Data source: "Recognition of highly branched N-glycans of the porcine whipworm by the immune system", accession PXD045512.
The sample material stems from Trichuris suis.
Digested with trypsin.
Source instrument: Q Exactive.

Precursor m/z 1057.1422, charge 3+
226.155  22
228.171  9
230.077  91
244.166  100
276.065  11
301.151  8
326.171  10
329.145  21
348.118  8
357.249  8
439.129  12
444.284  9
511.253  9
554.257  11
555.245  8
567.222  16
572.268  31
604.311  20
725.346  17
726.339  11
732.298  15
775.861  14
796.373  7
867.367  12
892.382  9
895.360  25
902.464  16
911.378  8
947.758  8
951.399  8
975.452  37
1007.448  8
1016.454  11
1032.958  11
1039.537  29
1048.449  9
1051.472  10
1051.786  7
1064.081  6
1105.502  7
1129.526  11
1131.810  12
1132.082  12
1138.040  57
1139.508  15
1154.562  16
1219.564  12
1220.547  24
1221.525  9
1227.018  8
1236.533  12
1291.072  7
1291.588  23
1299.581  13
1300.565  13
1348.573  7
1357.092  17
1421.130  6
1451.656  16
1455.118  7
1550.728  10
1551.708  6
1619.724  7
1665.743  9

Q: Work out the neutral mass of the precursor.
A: Using (m/z − 1.00728) × 3, the mass is 3168.405 Da.

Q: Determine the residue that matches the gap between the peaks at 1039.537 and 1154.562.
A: Observed 115.025, residue mass 115.027, matched to aspartate (D).

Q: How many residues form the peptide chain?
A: 27 amino acid residues.

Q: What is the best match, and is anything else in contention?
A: DNVKDC[Carbamidomethyl]YPLDGQVDVC[Carbamidomethyl]HDHGQIC[Carbamidomethyl]SLPK (prob. 99%)

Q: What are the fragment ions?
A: y2-H2O = 226.155 | int VK = 228.171 | b2 = 230.077 | y2 = 244.166 | int DC[Carbamidomethyl] = 276.065 | a3 = 301.151 | int PLD = 326.171 | b3 = 329.145 | y3 = 357.249 | int DC[Carbamidomethyl]Y = 439.129 | y4 = 444.284 | int PLDGQ = 511.253 | b5-H2O = 554.257 | b5-NH3 = 555.245 | int KDC[Carbamidomethyl]Y = 567.222 | b5 = 572.268 | y5 = 604.311 | y12^2+ = 726.339 | b6 = 732.298 | y13^2+ = 775.861 | a7 = 867.367 | b7 = 895.360 | y8 = 902.464 | y24^3+ = 947.758 | y17^2+ = 975.452 | y18^2+ = 1032.958 | y9 = 1039.537 | precursor-NH3^3+ = 1051.472 | b9 = 1105.502 | y20-NH3^2+ = 1129.526 | y20^2+ = 1138.040 | y10 = 1154.562 | y21^2+ = 1219.564 | b21^2+ = 1227.018 | y22-NH3^2+ = 1291.072 | y22^2+ = 1299.581 | y23-NH3^2+ = 1348.573 | y23^2+ = 1357.092 | y24^2+ = 1421.130 | y12 = 1451.656 | b25-NH3^2+ = 1455.118 | y13 = 1550.728 | b14 = 1619.724 | y14 = 1665.743